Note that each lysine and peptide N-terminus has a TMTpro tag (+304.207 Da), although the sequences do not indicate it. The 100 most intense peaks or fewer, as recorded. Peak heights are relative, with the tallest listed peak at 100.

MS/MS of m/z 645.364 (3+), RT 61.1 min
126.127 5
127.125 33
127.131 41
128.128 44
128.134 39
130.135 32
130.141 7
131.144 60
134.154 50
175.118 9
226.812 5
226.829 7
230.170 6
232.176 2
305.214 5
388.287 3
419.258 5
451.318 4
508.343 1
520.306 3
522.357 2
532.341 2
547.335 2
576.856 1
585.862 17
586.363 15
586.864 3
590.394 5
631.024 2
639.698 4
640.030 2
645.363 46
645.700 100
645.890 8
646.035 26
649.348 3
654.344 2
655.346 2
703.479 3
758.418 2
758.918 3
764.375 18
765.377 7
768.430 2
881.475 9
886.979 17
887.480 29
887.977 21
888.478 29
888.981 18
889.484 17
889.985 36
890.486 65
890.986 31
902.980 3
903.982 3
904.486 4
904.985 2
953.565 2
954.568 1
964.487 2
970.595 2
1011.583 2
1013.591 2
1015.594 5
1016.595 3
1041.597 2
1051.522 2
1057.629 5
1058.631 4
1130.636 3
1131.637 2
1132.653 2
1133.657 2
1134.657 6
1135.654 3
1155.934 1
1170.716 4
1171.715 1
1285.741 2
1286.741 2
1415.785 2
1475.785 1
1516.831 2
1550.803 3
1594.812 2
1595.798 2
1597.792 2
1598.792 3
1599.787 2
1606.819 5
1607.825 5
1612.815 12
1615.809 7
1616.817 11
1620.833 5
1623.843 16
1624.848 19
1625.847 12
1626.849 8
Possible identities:
  NTEDLSSYLKR - 99%
Chemical formula: C72[13C]14H142N18[15N]4O27
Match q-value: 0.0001
Measured neutral mass: 1933.070 Da
Identified fragments: 175.118 -> y1; 970.595 -> y5; 1057.629 -> y6; 1170.716 -> y7; 585.862 -> y7^2; 1285.741 -> y8; 758.418 -> y10^2; 419.258 -> b1; 520.306 -> b2; 649.348 -> b3; 764.375 -> b4; 964.487 -> b6; 1051.522 -> b7; 590.394 -> y2-17; 703.479 -> y3-17; 953.565 -> y5-17; 576.856 -> y7-18^2; 639.698 -> precursor-17^3; 645.363 -> precursor^3; 305.214 -> whole tag; 126.127 -> reporter ion; 127.125 -> reporter ion; 127.131 -> reporter ion; 128.128 -> reporter ion; 128.134 -> reporter ion; 130.135 -> reporter ion; 130.141 -> reporter ion; 131.144 -> reporter ion; 134.154 -> reporter ion; 586.363 -> y7^2 isotope; 586.864 -> y7^2 2nd isotope; 640.030 -> precursor-17^3 isotope; 645.700 -> precursor^3 isotope; 646.035 -> precursor^3 2nd isotope; 758.918 -> y10^2 isotope; 765.377 -> b4 isotope; 954.568 -> y5-17 isotope; 1058.631 -> y6 isotope; 1171.715 -> y7 isotope; 1286.741 -> y8 isotope

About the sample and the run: The digest was prepared with trypsin. Instrument used: Orbitrap Fusion Lumos.